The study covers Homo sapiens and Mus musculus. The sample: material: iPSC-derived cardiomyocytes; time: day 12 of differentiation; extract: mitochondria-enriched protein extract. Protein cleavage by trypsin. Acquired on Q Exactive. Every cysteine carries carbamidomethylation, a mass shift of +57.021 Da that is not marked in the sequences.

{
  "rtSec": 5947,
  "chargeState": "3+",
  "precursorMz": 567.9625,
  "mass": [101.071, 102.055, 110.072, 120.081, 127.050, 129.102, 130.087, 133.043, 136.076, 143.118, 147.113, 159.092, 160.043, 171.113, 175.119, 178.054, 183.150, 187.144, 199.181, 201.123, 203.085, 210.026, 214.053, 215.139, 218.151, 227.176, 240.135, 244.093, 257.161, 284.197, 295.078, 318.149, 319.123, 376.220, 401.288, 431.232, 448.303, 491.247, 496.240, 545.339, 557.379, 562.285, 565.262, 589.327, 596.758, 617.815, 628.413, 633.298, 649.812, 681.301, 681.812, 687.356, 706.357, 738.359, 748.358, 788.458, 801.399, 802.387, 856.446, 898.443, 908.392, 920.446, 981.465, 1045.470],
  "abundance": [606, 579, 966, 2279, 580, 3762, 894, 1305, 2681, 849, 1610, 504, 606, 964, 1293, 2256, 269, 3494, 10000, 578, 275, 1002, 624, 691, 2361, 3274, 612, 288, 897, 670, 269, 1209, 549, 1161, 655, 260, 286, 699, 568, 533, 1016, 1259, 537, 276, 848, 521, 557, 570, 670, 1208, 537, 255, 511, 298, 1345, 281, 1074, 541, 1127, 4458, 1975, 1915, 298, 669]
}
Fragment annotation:
ion	m/z
y1	147.113
y2	218.151
y4	496.240
y5	633.298
y7	801.399
y8	898.443
y9	1045.470
y10^2+	596.758
y12^2+	681.812
y13^2+	738.359
b2	227.176
y1-H2O	129.102
y1-NH3	130.087
y2-NH3	201.123
y12-CH4SO^2+	649.812
y13-CH4SO^2+	706.357
a2	199.181
parent-NH3^3+	562.285
LG-CO internal	143.118
LG internal	171.113
ILG internal	284.197
M[+15.9949]M[+15.9949] internal	295.078
GLM[+15.9949] internal	318.149
LGLM[+15.9949] internal	431.232
PPAHYD internal	681.301
imm(H)	110.072
imm(Y)	136.076
First choice: LILGLM[+15.9949]M[+15.9949]PPAHYDAK - 0.99
Modifications: oxidation on M6 and oxidation on M7 | Monoisotopic mass: 1700.8630 Da | Precursor mass error: +1.6 ppm | Intensity explained: 57% | Bonds covered: 10 of 14 | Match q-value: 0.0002 | Neutral mass: 1700.866 Da | Stretches of unproven order: G4-L5, P9-A10, Y12-D13